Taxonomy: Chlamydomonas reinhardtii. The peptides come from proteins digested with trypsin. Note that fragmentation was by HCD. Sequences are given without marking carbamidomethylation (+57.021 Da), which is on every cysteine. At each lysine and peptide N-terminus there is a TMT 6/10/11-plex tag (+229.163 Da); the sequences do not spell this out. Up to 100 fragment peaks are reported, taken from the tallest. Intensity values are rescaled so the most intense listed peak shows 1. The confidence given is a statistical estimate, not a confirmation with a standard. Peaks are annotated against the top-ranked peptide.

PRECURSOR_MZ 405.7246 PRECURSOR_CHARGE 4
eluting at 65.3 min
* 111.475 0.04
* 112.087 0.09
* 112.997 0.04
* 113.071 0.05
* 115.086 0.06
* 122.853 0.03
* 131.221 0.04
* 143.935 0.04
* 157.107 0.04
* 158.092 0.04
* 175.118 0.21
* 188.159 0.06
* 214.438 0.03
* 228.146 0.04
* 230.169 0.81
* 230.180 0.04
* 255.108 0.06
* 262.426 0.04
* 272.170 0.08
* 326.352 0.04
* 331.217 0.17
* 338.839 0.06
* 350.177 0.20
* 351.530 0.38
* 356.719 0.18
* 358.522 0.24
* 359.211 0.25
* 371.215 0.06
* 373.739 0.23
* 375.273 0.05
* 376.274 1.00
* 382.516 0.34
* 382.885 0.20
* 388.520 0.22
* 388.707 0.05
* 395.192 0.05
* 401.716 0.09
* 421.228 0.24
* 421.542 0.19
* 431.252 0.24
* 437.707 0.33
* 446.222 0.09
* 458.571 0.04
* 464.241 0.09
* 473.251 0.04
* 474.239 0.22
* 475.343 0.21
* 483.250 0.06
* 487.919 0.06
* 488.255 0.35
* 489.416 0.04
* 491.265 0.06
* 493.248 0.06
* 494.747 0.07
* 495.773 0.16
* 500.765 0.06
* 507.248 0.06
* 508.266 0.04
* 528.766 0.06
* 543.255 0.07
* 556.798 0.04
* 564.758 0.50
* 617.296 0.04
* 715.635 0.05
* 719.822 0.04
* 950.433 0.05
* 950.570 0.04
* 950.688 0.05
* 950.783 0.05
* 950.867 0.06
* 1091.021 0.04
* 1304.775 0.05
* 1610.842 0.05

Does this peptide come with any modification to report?
No reportable modification.

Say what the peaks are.
376.274  y1 +K
475.343  y2 +V
373.739  y4++ +RD
431.252  y5++ +D
495.773  y6++ +E
382.885  y7+++ +R
421.228  y8+++ +D
359.211  b1 +E
474.239  b2 +D
437.707  b5++ +RED
382.516  b7+++ +RD
507.248  b6-NH3++
564.758  b7-NH3++
331.217  a1
112.087  R-NH3 immonium
230.169  intact tag

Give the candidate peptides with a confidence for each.
EDREDRDVK
Confidence: firm
Runners-up: none close